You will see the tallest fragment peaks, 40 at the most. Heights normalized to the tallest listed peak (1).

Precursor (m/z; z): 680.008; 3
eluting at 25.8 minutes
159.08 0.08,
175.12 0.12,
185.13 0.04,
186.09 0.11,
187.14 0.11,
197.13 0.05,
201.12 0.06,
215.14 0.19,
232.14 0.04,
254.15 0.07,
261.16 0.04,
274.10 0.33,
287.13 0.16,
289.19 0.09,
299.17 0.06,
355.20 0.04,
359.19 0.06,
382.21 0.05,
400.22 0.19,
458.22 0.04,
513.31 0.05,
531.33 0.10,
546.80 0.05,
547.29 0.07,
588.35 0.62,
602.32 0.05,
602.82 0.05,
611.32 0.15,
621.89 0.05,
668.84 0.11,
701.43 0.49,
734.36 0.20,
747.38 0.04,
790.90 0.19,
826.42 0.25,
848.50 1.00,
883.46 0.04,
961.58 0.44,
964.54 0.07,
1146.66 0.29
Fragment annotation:
  175.12 y(1) +R
  232.14 y(2) +G
  964.54 y(8)
  546.80 y(9)++ +Q
  611.32 y(10)++ +E
  668.84 y(11)++ +D
  734.36 y(12)++ +M
  790.90 y(13)++ +L
  826.42 y(14)++ +A
  159.08 b(2) +TG
  274.10 b(3) +D
  458.22 b(5) +IA
  602.32 y(10)-H2O++
  602.82 y(10)-H2O++ M+1
Matches:
1) TGDIALMDEQGFC[+57.0215]K[+28.0313]IVGR: 0.85
PTMs: carbamidomethylation on C13 and dimethylation on K14
Formula: C87H144N24O28S2
Matched intensity: 28%
From protein: Medium-chain acyl-CoA ligase ACSF2, mitochondrial (Acsf2, Q8VCW8)
Position in protein: 491-508
Organism: Mus musculus
Order not fixed by the main ion series: T1-G2, G11-V16

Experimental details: Sample source (organism): Mus musculus. Experimental condition: strain: C57BL/6; material: liver; health: healthy adult male; extract: tryptic and Lys-C peptides; mix: light and heavy dimethyl-labelled liver digest 1:1. The proteins underwent trypsin digestion. Tandem mass spectra were obtained on Q Exactive.